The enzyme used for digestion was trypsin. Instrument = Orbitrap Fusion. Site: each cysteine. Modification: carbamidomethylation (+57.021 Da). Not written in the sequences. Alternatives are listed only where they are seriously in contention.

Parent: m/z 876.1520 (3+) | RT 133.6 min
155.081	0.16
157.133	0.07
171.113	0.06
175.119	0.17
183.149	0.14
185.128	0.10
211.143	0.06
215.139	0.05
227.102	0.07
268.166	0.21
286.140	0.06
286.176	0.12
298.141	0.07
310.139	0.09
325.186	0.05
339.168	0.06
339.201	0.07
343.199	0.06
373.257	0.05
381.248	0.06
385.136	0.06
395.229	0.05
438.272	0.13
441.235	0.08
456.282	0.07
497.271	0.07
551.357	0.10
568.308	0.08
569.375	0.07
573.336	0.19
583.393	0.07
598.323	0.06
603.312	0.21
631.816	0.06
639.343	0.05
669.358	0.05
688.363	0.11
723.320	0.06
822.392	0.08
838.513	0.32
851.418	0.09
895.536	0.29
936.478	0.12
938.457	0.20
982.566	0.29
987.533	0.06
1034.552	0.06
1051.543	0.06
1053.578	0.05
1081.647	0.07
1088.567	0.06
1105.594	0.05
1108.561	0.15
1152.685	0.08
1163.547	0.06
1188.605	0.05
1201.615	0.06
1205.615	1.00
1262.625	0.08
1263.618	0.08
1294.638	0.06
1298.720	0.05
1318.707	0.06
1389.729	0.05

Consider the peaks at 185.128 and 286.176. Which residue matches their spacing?
The residue mass of threonine (T) is 101.048, which matches the gap of 101.048.

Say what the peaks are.
175.119	y1
373.257	y3
573.336	y5
688.363	y6
851.418	y7
938.457	y8
1051.543	y9
1108.561	y10
1205.615	y11
603.312	y11²⁺
1318.707	y12
1389.729	y13
185.128	b2
286.176	b3
456.282	b5
1105.594	y22-H2O²⁺
268.166	b3-H2O
381.248	b4-H2O
438.272	b5-H2O
551.357	b6-H2O
157.133	a2
155.081	internal PG
171.113	internal LG
183.149	internal LP-CO
211.143	internal LP
215.139	internal LT
339.201	internal ALPG
497.271	internal PATLN
568.308	internal PATLNA

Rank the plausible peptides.
1. ALTLGITPATLNAALPGLSYDAEVVR (prob. 0.99)
Further peaks fit a co-eluting peptide: ETPIPDGDPLQVIVAVSGPSAPVLVR [z=3] - b4 441.235, y5 583.393, y8 838.513, y9 895.536, y10 982.566, b12 1262.625